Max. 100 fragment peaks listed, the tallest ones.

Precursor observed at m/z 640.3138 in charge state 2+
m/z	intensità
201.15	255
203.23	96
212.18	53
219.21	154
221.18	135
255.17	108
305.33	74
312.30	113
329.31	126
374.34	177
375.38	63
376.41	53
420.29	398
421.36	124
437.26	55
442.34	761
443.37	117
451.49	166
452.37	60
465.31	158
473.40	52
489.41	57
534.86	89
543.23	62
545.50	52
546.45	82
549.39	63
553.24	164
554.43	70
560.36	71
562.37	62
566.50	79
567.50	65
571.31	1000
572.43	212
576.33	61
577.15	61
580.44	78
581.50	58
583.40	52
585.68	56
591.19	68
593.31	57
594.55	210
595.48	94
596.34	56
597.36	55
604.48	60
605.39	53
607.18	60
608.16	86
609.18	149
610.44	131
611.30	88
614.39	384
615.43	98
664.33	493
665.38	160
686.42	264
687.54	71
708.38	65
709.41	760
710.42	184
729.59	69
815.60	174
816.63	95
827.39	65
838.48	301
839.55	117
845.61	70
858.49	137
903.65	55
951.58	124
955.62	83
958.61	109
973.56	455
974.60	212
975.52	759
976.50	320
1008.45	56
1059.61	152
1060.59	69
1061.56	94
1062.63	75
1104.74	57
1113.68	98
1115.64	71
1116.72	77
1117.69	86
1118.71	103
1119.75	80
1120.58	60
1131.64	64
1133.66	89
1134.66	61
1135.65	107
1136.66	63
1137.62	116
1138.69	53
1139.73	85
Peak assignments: 329.31 = y3 +GPR; 442.34 = y4 +L; 571.31 = y5 +E; 686.42 = y6 +D; 815.60 = y7 +E; 465.31 = b1 +(itraq8)-C(cam); 709.41 = b3 +ED; 838.48 = b4 +E; 951.58 = b5 +L; 1008.45 = b6 +G; 576.33 = b2-H2O; 437.26 = a1; 566.50 = a2; 443.37 = y4 isotope; 572.43 = y5 isotope; 687.54 = y6 isotope; 710.42 = b3 isotope; 816.63 = y7 isotope; 839.55 = b4 isotope
Hits:
  (itraq8)-C(cam)EDELGPR (prob. 0.99)
Calculated monoisotopic mass: 1278.6181 Da
Precursor error: -3.9 ppm
Share of listed intensity explained: 33%
Bonds covered: 6 of 7
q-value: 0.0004
From protein: RCG46046 (Astn1, A6ID38)
Precursor neutral mass: 1278.613 Da
Residues the ladder does not order: P7-R8

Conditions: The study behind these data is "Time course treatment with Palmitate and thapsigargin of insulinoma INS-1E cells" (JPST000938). Taxon: Rattus rattus. Sample details: material: INS-1E insulinoma cells; strain: INS-1E. The protease here was trypsin. Note that the data were acquired on LTQ Orbitrap Velos with CID fragmentation. Fragment m/z values are accurate only to about 0.5.